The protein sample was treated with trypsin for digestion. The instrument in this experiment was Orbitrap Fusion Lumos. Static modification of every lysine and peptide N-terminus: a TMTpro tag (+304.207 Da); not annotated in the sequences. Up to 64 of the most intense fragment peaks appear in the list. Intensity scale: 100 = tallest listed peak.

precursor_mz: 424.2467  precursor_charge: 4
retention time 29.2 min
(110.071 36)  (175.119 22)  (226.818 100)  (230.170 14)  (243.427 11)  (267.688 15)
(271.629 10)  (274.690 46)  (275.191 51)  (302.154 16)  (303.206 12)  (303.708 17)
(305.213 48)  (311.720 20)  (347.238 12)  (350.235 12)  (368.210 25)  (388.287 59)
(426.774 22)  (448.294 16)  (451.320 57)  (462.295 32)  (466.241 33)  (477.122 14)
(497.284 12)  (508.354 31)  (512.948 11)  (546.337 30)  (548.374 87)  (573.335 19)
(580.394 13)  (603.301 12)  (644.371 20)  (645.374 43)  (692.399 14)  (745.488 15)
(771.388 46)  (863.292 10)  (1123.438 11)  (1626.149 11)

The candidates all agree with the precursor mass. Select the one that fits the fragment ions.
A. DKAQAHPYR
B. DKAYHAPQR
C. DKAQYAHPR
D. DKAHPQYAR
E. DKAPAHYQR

E
Count the b and y ions that match: 4 for A, 4 for B, 4 for C, 4 for D and 8 for E.

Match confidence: 0.99
Interpreted peaks:
imm. H	110.071
y1	175.119
y4^2+	302.154
cleaved tag	305.213
b2^2+	426.774
b3^2+	462.295
y3	466.241
b5^2+	546.337
y4	603.301
y6	771.388